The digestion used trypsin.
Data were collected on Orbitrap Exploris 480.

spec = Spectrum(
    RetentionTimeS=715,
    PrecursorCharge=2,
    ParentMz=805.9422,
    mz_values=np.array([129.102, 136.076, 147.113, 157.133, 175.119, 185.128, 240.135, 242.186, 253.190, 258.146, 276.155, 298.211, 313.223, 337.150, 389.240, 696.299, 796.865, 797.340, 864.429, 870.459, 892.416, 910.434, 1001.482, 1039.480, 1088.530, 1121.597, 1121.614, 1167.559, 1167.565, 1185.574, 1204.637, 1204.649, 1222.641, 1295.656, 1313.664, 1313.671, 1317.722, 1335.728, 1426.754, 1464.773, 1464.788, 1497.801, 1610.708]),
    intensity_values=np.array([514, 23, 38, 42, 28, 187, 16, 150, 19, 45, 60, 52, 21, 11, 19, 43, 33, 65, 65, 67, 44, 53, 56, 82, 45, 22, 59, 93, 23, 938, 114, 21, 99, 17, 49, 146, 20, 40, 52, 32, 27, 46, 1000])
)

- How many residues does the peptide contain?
  Residue count: 15.

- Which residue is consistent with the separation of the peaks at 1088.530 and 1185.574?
  Measured gap 97.044 versus residue mass 97.053: a match to proline (P).

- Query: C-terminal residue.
  It is lysine (K).

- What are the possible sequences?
  IALKPSHSSEATIEK
Reliability: secure, 99%

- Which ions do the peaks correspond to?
  1185.574,y11
129.102,y1-H2O
185.128,b2
242.186,int. LK
1313.671,y12
1204.637,b12-H2O
1222.641,b12
864.429,y8
276.155,y2
1001.482,y9
298.211,b3
1426.754,y13
1497.801,y14
1088.530,y10
258.146,y2-H2O
157.133,a2
1335.728,b13
147.113,y1
1464.773,b14
1167.565,y11-H2O
1121.597,b11
313.223,int. ALK
1317.722,b13-H2O
389.240,y3
1295.656,y12-H2O